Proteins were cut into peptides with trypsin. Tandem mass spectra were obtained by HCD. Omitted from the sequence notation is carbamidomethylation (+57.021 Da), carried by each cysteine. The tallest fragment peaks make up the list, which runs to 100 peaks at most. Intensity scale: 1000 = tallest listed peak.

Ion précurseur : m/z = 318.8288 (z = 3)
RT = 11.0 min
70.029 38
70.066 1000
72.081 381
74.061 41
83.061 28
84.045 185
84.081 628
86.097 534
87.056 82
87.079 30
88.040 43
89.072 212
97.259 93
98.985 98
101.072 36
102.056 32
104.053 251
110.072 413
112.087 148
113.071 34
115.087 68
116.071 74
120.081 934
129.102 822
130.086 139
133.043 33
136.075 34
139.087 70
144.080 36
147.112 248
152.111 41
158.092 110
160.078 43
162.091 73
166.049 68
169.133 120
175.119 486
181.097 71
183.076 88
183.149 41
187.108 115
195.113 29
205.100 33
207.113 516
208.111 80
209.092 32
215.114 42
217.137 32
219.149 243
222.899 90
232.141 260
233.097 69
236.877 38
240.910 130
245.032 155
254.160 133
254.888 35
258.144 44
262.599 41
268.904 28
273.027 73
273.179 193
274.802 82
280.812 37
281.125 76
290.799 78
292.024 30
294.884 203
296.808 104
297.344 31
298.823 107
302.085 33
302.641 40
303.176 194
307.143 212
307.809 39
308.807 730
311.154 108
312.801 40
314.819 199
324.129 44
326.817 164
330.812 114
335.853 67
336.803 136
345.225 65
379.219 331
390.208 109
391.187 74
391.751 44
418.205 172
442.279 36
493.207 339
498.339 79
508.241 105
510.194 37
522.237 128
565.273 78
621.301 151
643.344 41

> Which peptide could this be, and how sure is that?
SFVKGECK
Confidence: 90%
Close rivals: none

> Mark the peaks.
- y1 +K, 147.11
- y1²⁺, 74.06
- y2 +C, 307.14
- y4 +GE, 493.21
- y5 +K, 621.30
- y5²⁺, 311.15
- y1-H2O, 129.10
- y1-NH3, 130.09
- y5-NH3²⁺, 302.64
- a2, 207.11
- imm(V), 72.08
- imm(E-H2O), 84.05
- imm(K-NH3), 84.08
- imm(E), 102.06
- imm(F), 120.08
- imm(C(cam)), 133.04
Another precursor seems to contribute: ADHGEPIGR (3+, m/z 317.83): y1 175.12, y2 232.14, b3 324.13, y3 345.23, y4 442.28, b5 510.19